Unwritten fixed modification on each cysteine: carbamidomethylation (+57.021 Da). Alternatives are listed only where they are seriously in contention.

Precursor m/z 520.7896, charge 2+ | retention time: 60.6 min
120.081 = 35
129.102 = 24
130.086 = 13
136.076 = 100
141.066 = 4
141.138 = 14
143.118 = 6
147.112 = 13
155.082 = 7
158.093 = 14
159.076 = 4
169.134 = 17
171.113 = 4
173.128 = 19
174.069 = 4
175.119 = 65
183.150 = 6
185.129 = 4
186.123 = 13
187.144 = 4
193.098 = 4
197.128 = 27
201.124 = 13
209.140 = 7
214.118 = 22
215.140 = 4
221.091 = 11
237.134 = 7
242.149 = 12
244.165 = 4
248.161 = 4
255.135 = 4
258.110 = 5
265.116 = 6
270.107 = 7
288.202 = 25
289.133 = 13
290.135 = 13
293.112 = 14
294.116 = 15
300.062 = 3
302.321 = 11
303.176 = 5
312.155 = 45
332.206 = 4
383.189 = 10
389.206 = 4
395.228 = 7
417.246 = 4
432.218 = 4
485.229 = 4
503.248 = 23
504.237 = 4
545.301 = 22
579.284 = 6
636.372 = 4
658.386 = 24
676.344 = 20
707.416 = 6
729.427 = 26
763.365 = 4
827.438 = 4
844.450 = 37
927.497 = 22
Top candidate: (-17.03)-QSLALIEQR
Confidence in the match: 99%
Mods: cyclisation to pyroglutamate on the N-terminus
Molecular formula: C45H77N13O15
Calculated monoisotopic mass: 1039.5662 Da
Precursor error: -1.5 ppm
Explained intensity: 24%
Neutral mass: 1039.565 Da
Order not shown by the fragments: Q1-L3
Marked peaks: y1-NH3 158.09, y1 175.12, y2 303.18, b3 312.16, b4 383.19, y3 432.22, y4 545.30, y5 658.39, y6 729.43

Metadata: organism=Mus musculus. The sample: material: prostate; treatment: untreated; time: 8 weeks. The protein sample was treated with trypsin for digestion. Instrument = Q Exactive; fragmentation = HCD.